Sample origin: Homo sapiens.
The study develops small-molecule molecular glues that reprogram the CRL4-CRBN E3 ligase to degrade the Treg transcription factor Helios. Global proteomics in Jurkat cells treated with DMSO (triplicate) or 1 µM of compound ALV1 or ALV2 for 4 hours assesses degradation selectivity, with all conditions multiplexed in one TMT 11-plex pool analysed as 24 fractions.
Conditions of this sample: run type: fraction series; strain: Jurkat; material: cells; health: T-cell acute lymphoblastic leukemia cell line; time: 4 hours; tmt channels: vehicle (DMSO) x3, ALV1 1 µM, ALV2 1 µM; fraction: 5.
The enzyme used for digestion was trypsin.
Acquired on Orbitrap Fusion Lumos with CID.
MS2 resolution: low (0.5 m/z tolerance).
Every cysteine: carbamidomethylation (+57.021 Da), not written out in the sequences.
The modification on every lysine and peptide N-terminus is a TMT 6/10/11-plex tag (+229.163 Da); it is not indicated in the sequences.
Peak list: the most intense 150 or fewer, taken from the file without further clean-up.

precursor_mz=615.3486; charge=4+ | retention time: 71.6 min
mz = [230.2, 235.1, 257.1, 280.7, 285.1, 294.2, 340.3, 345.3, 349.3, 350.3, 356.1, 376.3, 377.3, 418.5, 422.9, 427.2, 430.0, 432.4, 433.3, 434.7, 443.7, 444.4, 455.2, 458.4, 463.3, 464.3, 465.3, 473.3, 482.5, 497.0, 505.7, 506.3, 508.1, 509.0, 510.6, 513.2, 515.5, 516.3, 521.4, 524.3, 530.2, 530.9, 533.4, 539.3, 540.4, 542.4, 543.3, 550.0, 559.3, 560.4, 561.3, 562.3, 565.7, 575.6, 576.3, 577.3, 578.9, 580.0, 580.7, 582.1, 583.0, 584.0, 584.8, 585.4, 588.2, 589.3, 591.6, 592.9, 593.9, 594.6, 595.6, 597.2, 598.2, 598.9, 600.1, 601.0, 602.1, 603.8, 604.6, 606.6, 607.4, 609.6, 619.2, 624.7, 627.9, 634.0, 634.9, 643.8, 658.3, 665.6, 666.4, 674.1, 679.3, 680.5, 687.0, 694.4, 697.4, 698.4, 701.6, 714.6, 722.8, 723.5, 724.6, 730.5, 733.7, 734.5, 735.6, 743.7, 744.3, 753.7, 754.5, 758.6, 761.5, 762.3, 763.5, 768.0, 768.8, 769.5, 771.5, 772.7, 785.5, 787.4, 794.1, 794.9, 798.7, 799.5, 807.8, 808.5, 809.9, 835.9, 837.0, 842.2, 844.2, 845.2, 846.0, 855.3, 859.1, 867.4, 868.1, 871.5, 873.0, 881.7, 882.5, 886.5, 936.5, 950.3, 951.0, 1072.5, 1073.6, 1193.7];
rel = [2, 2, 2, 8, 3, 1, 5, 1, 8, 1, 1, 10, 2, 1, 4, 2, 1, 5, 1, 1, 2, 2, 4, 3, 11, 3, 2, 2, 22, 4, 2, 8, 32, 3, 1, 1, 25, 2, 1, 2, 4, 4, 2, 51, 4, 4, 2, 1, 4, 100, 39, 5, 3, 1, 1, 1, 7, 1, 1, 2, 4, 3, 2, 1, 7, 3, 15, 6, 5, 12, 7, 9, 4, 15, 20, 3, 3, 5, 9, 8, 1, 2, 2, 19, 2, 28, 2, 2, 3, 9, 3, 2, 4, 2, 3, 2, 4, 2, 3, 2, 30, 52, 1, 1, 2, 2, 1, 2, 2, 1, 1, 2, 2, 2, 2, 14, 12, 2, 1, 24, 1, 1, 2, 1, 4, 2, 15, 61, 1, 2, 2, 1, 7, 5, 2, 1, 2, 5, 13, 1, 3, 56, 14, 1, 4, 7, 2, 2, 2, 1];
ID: KFEESIHDVAFHPSK
Estimated probability: 99%
Mods: only the fixed ones; Calculated monoisotopic mass: 2457.3625 Da; Mass error: +1.1 ppm; Protein: Striatin (STRN, O43815); Observed mass: 2457.365 Da
Peak assignments:
376.3: y1
377.3: y1 isotope
463.3: y2
464.3: y2 isotope
482.5: b8+++
508.1: y7++
515.5: b9+++
539.3: b10+++
542.4: y3-H2O
543.3: y3-H2O isotope
560.4: y3
561.3: y3 isotope
597.2: b6++
624.7: y14+++ or y9-H2O++
634.0: y9++ or b12+++
665.6: b7++
697.4: y4
698.4: y4 isotope
722.8: b8++
772.7: b9++
807.8: b10++
881.7: b11++
936.5: y14++